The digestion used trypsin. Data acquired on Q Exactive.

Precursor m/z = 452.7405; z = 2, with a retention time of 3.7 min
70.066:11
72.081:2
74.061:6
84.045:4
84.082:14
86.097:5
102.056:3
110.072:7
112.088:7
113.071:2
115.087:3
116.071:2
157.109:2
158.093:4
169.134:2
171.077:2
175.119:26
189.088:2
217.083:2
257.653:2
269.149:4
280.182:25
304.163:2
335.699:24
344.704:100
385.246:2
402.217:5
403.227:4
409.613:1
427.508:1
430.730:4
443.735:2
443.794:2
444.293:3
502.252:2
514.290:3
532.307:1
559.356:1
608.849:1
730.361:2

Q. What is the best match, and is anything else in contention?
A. TDEK[Dimethyl]VER
Estimated probability: 90%

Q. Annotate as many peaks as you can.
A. 72.081: imm. V, 74.061: a1, 84.045: imm. E-H2O, 102.056: imm. E, 112.088: imm. R-NH3, 157.109: y1-H2O, 158.093: y1-NH3, 175.119: y1, 189.088: a2, 217.083: b2, 280.182: y4^2, 304.163: y2, 335.699: y5-H2O^2, 344.704: y5^2, 385.246: internal EK[Dimethyl]V, 402.217: y6^2, 403.227: y3, 443.735: p-H2O^2, 502.252: b4, 514.290: internal EK[Dimethyl]VE, 559.356: y4, 730.361: b6

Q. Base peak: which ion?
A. The signal at m/z 344.704 corresponds to y5^2, namely the last 5 residues (EKVER), charge 2+.

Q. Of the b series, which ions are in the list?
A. b2, b4 and b6.

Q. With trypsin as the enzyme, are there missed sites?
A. No, none.

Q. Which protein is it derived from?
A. Microsomal glutathione S-transferase 1 (Mgst1, Q91VS7), residues 65 to 71.